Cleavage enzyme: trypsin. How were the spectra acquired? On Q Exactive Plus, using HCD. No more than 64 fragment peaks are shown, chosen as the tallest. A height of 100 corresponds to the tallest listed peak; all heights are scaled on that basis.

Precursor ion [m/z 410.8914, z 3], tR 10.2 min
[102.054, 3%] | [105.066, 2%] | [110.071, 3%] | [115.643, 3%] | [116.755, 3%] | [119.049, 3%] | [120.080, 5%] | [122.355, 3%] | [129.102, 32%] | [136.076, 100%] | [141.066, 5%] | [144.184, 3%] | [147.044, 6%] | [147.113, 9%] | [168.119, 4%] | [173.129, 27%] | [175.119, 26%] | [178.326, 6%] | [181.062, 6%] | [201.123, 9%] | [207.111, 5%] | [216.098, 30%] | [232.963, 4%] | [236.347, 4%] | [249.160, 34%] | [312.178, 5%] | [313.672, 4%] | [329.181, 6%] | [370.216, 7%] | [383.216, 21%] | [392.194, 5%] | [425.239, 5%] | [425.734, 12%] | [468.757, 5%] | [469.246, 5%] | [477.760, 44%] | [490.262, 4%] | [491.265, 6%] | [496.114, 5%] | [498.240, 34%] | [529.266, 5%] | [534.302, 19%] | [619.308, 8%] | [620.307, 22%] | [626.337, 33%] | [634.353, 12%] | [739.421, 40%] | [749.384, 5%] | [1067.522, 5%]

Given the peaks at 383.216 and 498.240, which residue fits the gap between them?
Gap: 115.024 | Match: aspartate (D) | Residue mass: 115.027

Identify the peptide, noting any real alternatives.
YLSQLKDAHR (near certain, 99%)

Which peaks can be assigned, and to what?
175.119: y1
312.178: y2
383.216: y3
498.240: y4
626.337: y5
313.672: y5++
739.421: y6
370.216: y6++
477.760: y8++
534.302: y9++
425.239: y7-H2O++
425.734: y7-NH3++
468.757: y8-H2O++
469.246: y8-NH3++
249.160: a2
173.129: internal LS-CO
201.123: internal LS
216.098: internal SQ
329.181: internal LSQ
110.071: Imm-H
136.076: Imm-Y

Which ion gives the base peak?
Identity of m/z 136.076: Imm-Y - the immonium ion of tyrosine.